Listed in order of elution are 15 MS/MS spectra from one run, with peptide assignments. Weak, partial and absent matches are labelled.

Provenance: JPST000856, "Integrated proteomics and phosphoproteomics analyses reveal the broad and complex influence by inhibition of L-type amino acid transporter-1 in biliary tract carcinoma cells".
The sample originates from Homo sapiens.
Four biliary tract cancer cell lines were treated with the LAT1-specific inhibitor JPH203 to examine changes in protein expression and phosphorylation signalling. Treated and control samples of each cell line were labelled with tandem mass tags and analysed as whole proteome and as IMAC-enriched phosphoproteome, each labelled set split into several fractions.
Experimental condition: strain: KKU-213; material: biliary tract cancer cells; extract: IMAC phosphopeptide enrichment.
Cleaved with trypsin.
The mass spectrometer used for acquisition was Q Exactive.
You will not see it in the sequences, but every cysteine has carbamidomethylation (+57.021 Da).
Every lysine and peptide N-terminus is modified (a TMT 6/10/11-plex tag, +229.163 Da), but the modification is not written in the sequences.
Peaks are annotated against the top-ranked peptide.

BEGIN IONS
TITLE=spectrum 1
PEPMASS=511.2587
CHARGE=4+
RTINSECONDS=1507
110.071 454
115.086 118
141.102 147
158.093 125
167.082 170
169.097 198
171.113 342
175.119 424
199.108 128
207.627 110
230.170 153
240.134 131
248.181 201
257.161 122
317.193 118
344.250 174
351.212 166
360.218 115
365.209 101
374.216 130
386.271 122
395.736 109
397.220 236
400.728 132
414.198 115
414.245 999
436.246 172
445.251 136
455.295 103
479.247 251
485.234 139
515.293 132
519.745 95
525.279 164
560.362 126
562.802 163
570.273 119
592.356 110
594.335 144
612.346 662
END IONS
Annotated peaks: y_1+ at 175.119, y_3+ at 317.193, y_4+ at 414.245, y_4++ at 207.627, y_5+ at 515.293, y_6+ at 612.346, b_1+ at 386.271, b_4++ at 414.198, b_6++ at 485.234, y_1-NH3+ at 158.093, y_4-NH3+ at 397.220, y_6-H2O+ at 594.335, b_2-H3PO4+ at 455.295, b_3-H3PO4+ at 592.356, b_4-H3PO4++ at 365.209, b_5-H3PO4++ at 400.728, b_6-H3PO4++ at 436.246, b_7-H2O++ at 519.745, b_8-H2O++ at 570.273, a_2+ at 525.279, int(AP-CO) at 141.102, int(AP) at 169.097, int(PT-CO) at 171.113, int(PT) at 199.108, int(PAA) at 240.134, imm(H) at 110.071, cleaved tag at 230.170
Suggested sequence: RS[+79.9663]HHAASTTTAPTPAAR
P(correct): 99%
Close rivals: n/a
Explained intensity: 75%; Stretches of unproven order: S2-H4, S7-A11

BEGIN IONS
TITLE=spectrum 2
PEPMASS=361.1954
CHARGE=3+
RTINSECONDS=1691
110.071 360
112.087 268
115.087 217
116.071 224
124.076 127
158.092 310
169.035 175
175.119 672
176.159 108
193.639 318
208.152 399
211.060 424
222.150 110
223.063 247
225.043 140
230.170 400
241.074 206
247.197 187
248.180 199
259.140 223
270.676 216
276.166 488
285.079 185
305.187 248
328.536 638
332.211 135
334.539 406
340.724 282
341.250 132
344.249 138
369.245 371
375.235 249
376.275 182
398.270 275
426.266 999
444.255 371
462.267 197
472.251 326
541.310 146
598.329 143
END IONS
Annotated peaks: y_1+ at 175.119, y_2+ at 276.166, y_3+ at 375.235, b_1++ at 193.639, b_2++ at 222.150, b_3++ at 270.676, y_1-NH3+ at 158.092, y_2-NH3+ at 259.140, y_4-H3PO4+ at 444.255, y_5-H3PO4+ at 541.310, y_6-H3PO4+ at 598.329, b_2-NH3+ at 426.266, b_4-H3PO4++ at 305.187, p-H3PO4+++ at 328.536, imm(R-NH3) at 112.087, cleaved tag at 230.170
Suggested sequence: RGPS[+79.9663]VTR
P(correct): 99%
Close rivals: n/a
Explained intensity: 51%; Stretches of unproven order: none

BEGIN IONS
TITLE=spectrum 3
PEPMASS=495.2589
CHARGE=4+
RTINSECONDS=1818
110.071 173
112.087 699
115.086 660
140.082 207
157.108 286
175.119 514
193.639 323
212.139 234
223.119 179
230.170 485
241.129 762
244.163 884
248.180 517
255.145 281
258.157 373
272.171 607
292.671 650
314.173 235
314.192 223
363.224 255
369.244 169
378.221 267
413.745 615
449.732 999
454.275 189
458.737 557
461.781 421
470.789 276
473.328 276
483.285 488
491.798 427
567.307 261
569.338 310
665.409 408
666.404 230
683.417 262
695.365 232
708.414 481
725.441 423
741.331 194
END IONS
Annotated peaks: y_1+ at 175.119, y_2+ at 272.171, y_6+ at 725.441, y_6++ at 363.224, y_8++ at 491.798, b_1++ at 193.639, b_2++ at 258.157, y_1-H2O+ at 157.108, y_2-NH3+ at 255.145, y_6-NH3+ at 708.414, y_8-NH3++ at 483.285, b_3-H3PO4++ at 292.671, b_7-H3PO4++ at 449.732, int(RPTV) at 454.275, imm(R-NH3) at 112.087, cleaved tag at 230.170
Suggested sequence: RES[+79.9663]AGADTRPTVRPR
P(correct): 99%
Close rivals: n/a
Explained intensity: 47%; Stretches of unproven order: S3-D7, T8-R9, P10-R13

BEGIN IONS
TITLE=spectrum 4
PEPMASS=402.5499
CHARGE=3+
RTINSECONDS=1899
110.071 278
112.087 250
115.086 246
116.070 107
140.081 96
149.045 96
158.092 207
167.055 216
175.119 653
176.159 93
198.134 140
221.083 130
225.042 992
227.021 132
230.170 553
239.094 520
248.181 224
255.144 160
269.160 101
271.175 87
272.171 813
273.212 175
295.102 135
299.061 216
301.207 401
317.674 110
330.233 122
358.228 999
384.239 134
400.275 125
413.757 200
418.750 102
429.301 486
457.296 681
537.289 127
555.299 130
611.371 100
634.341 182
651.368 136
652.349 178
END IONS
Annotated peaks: y_1+ at 175.119, y_2+ at 272.171, b_1+ at 301.207, b_2+ at 358.228, b_3+ at 457.296, b_5+ at 611.371, b_6++ at 384.239, y_1-NH3+ at 158.092, y_2-NH3+ at 255.144, y_6-H3PO4+ at 651.368, b_7-H3PO4++ at 418.750, a_1+ at 273.212, a_2+ at 330.233, a_3+ at 429.301, imm(R-NH3) at 112.087, cleaved tag at 230.170
Suggested sequence: AGVPGRS[+79.9663]PR
P(correct): 99%
Close rivals: n/a
Explained intensity: 55%; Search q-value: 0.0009; Stretches of unproven order: P4-G5

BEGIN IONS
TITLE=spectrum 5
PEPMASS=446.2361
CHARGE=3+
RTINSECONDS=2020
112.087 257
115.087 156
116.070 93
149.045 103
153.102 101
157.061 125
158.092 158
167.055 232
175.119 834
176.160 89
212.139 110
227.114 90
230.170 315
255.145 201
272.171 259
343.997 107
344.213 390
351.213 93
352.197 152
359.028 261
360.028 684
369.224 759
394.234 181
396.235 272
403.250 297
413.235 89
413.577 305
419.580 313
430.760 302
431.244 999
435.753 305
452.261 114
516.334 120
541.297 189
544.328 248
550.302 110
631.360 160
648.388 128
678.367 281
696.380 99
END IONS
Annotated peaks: y_1+ at 175.119, y_2+ at 272.171, y_3+ at 369.224, b_1+ at 344.213, b_2+ at 431.244, b_3+ at 544.328, b_4+ at 631.360, b_5++ at 394.234, y_1-NH3+ at 158.092, y_2-NH3+ at 255.145, y_3-H2O+ at 351.213, y_3-NH3+ at 352.197, y_4-H3PO4+ at 452.261, b_2-H2O+ at 413.235, b_6-H3PO4++ at 435.753, a_2+ at 403.250, a_3+ at 516.334, p-H3PO4+++ at 413.577, imm(R-NH3) at 112.087, cleaved tag at 230.170
Suggested sequence: NSISRT[+79.9663]PPR
P(correct): 99%
Close rivals: n/a
Explained intensity: 62%; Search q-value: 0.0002; Stretches of unproven order: none

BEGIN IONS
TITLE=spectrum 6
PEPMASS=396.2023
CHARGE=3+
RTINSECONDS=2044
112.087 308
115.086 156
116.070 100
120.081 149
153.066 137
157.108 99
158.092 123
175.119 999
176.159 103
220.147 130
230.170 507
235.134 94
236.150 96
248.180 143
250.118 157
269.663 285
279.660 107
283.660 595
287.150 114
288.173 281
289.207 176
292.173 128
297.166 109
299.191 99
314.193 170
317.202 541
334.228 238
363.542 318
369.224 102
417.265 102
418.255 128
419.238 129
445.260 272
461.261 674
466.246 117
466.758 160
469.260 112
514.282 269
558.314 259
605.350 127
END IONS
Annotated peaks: y_1+ at 175.119, y_4++ at 288.173, b_1+ at 317.202, b_2+ at 445.260, y_1-H2O+ at 157.108, y_1-NH3+ at 158.092, y_2-NH3+ at 314.193, y_3-NH3+ at 461.261, y_4-NH3+ at 558.314, y_4-NH3++ at 279.660, b_3-H3PO4+ at 514.282, a_1+ at 289.207, a_2+ at 417.265, p-H3PO4+++ at 363.542, imm(R-NH3) at 112.087, imm(F) at 120.081, cleaved tag at 230.170
Suggested sequence: SQS[+79.9663]PFRR
P(correct): 99%
Close rivals: n/a
Explained intensity: 60%; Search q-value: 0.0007; Stretches of unproven order: P4-R6

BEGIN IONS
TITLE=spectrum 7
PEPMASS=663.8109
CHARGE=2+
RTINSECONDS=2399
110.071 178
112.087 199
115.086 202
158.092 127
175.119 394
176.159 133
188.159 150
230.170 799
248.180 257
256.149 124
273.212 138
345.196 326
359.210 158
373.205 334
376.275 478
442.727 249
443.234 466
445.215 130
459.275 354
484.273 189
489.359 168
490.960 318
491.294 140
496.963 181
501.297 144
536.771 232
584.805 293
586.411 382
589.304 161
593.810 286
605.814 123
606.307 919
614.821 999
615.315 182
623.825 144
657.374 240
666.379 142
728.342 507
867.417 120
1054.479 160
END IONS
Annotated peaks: y_1+ at 175.119, b_1+ at 345.196, b_2+ at 501.297, y_1-NH3+ at 158.092, y_4-H3PO4+ at 445.215, y_6-H3PO4+ at 728.342, y_7-H3PO4++ at 442.727, b_2-NH3+ at 484.273, p-H3PO4++ at 614.821, imm(R-NH3) at 112.087, cleaved tag at 230.170
Suggested sequence: DRPWSNS[+79.9663]R
P(correct): 90%
Close rivals: DRPWS[+79.9663]NSR - 10%
Explained intensity: 36%; Stretches of unproven order: P3-S7

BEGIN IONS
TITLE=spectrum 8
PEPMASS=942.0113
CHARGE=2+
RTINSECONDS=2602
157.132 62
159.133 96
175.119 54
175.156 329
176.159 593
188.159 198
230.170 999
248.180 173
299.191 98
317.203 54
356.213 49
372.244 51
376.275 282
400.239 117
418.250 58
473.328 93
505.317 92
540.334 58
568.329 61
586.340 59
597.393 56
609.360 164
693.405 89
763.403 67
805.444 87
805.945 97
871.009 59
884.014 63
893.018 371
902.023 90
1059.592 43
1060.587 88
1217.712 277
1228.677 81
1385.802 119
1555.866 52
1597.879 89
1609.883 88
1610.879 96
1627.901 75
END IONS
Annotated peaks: y_1+ at 376.275, y_2+ at 505.317, y_4+ at 763.403, y_6+ at 1217.712, y_6++ at 609.360, y_8+ at 1385.802, y_8++ at 693.405, b_1+ at 317.203, b_2-H3PO4+ at 400.239, b_4-H3PO4+ at 568.329, p-H3PO4++ at 893.018, cleaved tag at 230.170
Suggested sequence: ST[+79.9663]PAPKEEEK
P(correct): 95%
Close rivals: n/a
Explained intensity: 47%; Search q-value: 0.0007; Stretches of unproven order: P3-A4, P5-K6

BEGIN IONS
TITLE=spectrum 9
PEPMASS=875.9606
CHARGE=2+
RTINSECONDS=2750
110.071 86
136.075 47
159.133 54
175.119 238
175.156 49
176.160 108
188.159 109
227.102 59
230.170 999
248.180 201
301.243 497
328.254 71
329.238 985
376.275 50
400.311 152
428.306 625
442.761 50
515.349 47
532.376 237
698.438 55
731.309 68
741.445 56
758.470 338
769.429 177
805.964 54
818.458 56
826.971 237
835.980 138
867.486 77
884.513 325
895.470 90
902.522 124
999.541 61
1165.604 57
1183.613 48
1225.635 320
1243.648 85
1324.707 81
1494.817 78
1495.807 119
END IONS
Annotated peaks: y_1+ at 175.119, y_2+ at 532.376, y_4+ at 758.470, b_1+ at 329.238, b_2+ at 428.306, b_5+ at 769.429, y_2-NH3+ at 515.349, y_4-NH3+ at 741.445, y_6-H3PO4+ at 884.513, y_6-H3PO4++ at 442.761, y_7-H3PO4+ at 999.541, y_9-H3PO4+ at 1225.635, y_10-H3PO4+ at 1324.707, b_7-H3PO4+ at 895.470, a_1+ at 301.243, a_2+ at 400.311, p-H3PO4++ at 826.971, int(PE) at 227.102, cleaved tag at 230.170
Suggested sequence: VVPEDGS[+79.9663]PEKR
P(correct): 99%
Close rivals: n/a
Explained intensity: 76%; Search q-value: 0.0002; Stretches of unproven order: P3-D5, G6-S7, P8-E9

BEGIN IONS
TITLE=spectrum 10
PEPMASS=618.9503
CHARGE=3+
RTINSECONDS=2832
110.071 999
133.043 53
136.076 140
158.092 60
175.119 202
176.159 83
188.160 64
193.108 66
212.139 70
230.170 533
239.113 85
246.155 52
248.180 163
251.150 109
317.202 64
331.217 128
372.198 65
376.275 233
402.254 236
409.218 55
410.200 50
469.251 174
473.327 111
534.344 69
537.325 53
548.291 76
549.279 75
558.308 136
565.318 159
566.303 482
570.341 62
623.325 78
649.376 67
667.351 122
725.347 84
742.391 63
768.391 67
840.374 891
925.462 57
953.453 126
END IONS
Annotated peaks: y_1+ at 175.119, y_2+ at 246.155, b_1+ at 331.217, b_2+ at 402.254, b_3+ at 565.318, b_4+ at 725.347, b_5+ at 840.374, b_6+ at 953.453, y_1-NH3+ at 158.092, y_4-H3PO4+ at 372.198, y_5-H3PO4+ at 469.251, y_6-H3PO4+ at 566.303, y_7-H3PO4+ at 667.351, a_3+ at 537.325, a_6+ at 925.462, int(HT) at 239.113, int(IH) at 251.150, imm(H) at 110.071, imm(C(cam)) at 133.043, imm(Y) at 136.076, cleaved tag at 230.170
Suggested sequence: TAYCDIHTPPGS[+79.9663]AR
P(correct): 98%
Close rivals: n/a
Explained intensity: 74%; Stretches of unproven order: H7-S12

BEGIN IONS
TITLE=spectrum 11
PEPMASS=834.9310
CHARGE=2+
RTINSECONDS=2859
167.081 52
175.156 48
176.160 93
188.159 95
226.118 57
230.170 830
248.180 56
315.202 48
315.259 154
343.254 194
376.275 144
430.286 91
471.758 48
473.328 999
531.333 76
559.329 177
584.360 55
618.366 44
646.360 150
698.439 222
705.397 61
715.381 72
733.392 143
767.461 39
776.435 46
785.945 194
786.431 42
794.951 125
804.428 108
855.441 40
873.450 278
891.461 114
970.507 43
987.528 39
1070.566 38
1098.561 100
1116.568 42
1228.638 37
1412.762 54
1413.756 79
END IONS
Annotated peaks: y_1+ at 376.275, y_2+ at 473.328, y_4+ at 698.439, b_1+ at 343.254, b_2+ at 430.286, b_3+ at 559.329, b_4+ at 646.360, b_5+ at 733.392, b_6+ at 804.428, y_3-NH3+ at 584.360, y_5-H3PO4+ at 767.461, y_10-H3PO4+ at 1228.638, b_5-H2O+ at 715.381, b_7-H3PO4+ at 873.450, b_8-H3PO4+ at 970.507, b_9-H3PO4+ at 1098.561, a_1+ at 315.259, a_3+ at 531.333, a_4+ at 618.366, a_5+ at 705.397, a_6+ at 776.435, p-H3PO4++ at 785.945, int(PQ) at 226.118, cleaved tag at 230.170
Suggested sequence: LSESSAS[+79.9663]PQPK
P(correct): 99%
Close rivals: n/a
Explained intensity: 81%; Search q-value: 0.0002; Stretches of unproven order: P8-Q9

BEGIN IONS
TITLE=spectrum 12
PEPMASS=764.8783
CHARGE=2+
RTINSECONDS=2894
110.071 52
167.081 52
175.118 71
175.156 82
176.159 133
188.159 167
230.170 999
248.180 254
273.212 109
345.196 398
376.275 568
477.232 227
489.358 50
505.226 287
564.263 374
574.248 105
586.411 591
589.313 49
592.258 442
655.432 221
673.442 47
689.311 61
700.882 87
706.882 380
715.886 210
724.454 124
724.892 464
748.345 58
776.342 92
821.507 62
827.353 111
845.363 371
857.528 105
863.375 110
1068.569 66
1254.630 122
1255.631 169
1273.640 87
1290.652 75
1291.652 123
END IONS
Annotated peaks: y_1+ at 376.275, y_2+ at 489.358, y_3+ at 586.411, b_1+ at 345.196, b_2+ at 505.226, b_3+ at 592.258, b_4+ at 689.311, b_5+ at 776.342, y_4-H3PO4+ at 655.432, b_3-H2O+ at 574.248, b_6-H3PO4+ at 845.363, a_2+ at 477.232, a_3+ at 564.263, a_5+ at 748.345, p-H3PO4++ at 715.886, cleaved tag at 230.170
Suggested sequence: DCSPSS[+79.9663]PLK
P(correct): 90%
Close rivals: DCSPS[+79.9663]SPLK - 5%
Explained intensity: 62%; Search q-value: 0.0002; Stretches of unproven order: none

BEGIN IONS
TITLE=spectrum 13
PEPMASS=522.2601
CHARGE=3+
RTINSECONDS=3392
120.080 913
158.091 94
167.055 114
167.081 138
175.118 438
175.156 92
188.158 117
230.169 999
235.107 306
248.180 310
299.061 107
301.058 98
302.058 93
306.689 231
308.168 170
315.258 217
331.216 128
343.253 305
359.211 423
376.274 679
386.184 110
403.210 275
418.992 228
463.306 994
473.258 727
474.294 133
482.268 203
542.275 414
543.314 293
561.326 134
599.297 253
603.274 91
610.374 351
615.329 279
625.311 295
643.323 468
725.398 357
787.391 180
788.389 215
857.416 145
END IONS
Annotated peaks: y_1+ at 376.274, y_2+ at 463.306, y_3+ at 610.374, y_4+ at 725.398, b_1+ at 359.211, b_2+ at 473.258, b_3-H3PO4+ at 542.275, b_4-H3PO4+ at 643.323, b_6-H3PO4+ at 857.416, a_1+ at 331.216, int(FS) at 235.107, imm(F) at 120.080, cleaved tag at 230.169
Suggested sequence: ENS[+79.9663]TVDFSK
P(correct): 85%
Close rivals: ENST[+79.9663]VDFSK - 15%
Explained intensity: 57%; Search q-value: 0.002; Stretches of unproven order: S3-V5

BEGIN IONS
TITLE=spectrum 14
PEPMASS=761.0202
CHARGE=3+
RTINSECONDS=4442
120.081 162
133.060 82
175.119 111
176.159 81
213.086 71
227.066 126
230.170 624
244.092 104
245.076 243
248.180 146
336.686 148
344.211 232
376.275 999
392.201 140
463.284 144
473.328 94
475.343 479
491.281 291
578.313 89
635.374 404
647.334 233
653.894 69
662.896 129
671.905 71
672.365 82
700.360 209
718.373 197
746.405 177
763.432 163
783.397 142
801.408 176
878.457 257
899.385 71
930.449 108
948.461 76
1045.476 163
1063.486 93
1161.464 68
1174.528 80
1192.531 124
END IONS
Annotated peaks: y_1+ at 376.275, y_2+ at 475.343, y_3+ at 635.374, y_4+ at 763.432, y_5+ at 878.457, b_1+ at 344.211, b_2+ at 491.281, b_3+ at 578.313, b_8+ at 1161.464, y_4-NH3+ at 746.405, b_4-H3PO4+ at 647.334, b_5-H3PO4+ at 718.373, b_6-H2O+ at 899.385, b_7-H3PO4+ at 948.461, b_8-H3PO4+ at 1063.486, b_9-H3PO4+ at 1192.531, a_2+ at 463.284, int(ED-H2O) at 227.066, int(DQ) at 244.092, int(ED) at 245.076, imm(F) at 120.081, cleaved tag at 230.170
Suggested sequence: NFSS[+79.9663]ATEDEIDQCVK
P(correct): 95%
Close rivals: n/a
Explained intensity: 72%; Stretches of unproven order: S4-D8, E9-I10

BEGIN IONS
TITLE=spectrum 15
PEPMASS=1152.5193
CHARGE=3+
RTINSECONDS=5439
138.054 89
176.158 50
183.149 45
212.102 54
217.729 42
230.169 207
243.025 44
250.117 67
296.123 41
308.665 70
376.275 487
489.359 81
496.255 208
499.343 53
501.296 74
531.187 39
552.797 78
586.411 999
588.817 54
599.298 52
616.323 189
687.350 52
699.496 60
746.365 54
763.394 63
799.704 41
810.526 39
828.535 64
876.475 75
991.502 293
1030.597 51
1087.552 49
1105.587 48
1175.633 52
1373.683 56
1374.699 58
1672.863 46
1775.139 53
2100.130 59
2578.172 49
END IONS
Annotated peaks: y_1+ at 376.275, y_2+ at 489.359, y_3+ at 586.411, y_4+ at 699.496, y_5+ at 828.535, y_7+ at 1030.597, b_2+ at 501.296, b_3+ at 616.323, b_3++ at 308.665, b_4+ at 763.394, b_5+ at 876.475, b_6+ at 991.502, b_6++ at 496.255, b_7++ at 552.797, b_8+ at 1175.633, y_5-H2O+ at 810.526, b_3-NH3+ at 599.298, b_4-NH3+ at 746.365, b_7-NH3+ at 1087.552, b_10-H3PO4+ at 1373.683, b_10-H3PO4++ at 687.350, int(PN) at 212.102, cleaved tag at 230.169
Suggested sequence: RDDFLDLAES[+79.9663]PNAS[+79.9663]DTECSDEIPLK
P(correct): 50%
Close rivals: RDDFLDLAES[+79.9663]PNASDT[+79.9663]ECSDEIPLK - 45%